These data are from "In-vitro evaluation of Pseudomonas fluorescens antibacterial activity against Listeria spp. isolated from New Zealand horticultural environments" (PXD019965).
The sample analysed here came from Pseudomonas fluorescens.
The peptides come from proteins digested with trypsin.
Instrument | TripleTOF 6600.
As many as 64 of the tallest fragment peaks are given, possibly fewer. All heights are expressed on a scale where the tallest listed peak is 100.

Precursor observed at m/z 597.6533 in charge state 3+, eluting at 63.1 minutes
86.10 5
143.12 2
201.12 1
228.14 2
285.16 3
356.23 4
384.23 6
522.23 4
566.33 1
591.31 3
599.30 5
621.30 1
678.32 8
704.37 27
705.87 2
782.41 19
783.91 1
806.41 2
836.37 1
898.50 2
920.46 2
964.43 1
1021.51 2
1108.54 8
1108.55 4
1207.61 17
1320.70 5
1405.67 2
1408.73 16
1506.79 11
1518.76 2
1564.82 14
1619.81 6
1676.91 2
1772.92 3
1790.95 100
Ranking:
#1 GGLGVSIVSTNKGVMTDR | 0.99
Theoretical neutral mass: 1789.9356 Da; Precursor error: +1.4 ppm; Protein: Small ribosomal subunit protein uS8 (rpsH, Q3K602)
Peak assignments: 1790.95 = precursor; 704.37 = y13(2+); 782.41 = y15(2+); 1207.61 = y11; 1506.79 = y14; 1108.54 = y10; 678.32 = y6; 384.23 = b5; 1320.70 = y12; 86.10 = imm(L/I); 356.23 = a5; 522.23 = y4; 285.16 = b4; 920.46 = y8; 1021.51 = y9; 806.41 = y7; 228.14 = b3; 1676.91 = y16; 621.30 = y5; 566.33 = b7-18; 201.12 = int SI